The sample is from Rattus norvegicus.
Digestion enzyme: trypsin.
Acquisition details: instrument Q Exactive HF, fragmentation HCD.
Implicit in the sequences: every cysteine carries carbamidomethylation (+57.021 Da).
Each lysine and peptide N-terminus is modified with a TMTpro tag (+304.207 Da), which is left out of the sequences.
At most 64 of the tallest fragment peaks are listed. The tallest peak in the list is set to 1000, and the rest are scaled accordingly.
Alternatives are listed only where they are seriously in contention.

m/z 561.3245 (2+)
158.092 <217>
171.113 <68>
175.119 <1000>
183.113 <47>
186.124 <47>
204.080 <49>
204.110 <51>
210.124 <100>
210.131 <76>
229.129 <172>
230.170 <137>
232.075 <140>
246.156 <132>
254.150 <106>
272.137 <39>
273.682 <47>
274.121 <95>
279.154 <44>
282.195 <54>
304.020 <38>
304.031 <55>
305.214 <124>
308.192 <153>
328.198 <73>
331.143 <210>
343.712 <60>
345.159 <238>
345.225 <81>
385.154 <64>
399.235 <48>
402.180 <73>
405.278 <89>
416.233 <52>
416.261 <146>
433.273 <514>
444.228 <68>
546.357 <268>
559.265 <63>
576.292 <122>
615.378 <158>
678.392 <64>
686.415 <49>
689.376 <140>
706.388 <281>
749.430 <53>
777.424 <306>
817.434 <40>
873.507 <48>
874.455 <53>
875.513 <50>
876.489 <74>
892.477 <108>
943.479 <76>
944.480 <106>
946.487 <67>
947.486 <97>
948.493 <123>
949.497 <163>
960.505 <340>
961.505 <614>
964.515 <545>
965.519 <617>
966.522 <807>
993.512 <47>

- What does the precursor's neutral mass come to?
  1120.634 Da = 2 × (m/z − 1.00728).

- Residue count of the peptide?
  A total of 7 residues.

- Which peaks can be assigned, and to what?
  y1 at 175.12, y2 at 246.16, y3 at 345.23, y4 at 416.26, y5 at 576.29, y6 at 689.38, b1 at 433.27, b2 at 546.36, b3 at 706.39, b4 at 777.42, b5 at 876.49, y1-NH3 at 158.09, y2-NH3 at 229.13, y3-NH3 at 328.20, y4-NH3 at 399.24, y5-NH3 at 559.27, a1 at 405.28, a3 at 678.39, a4 at 749.43, int(CAV) at 331.14, int(LCA) at 345.16, int(CAVA) at 402.18, int(LCAV) at 444.23, intact tag at 305.21

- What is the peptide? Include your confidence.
  QLCAVAR
Probability correct: 0.99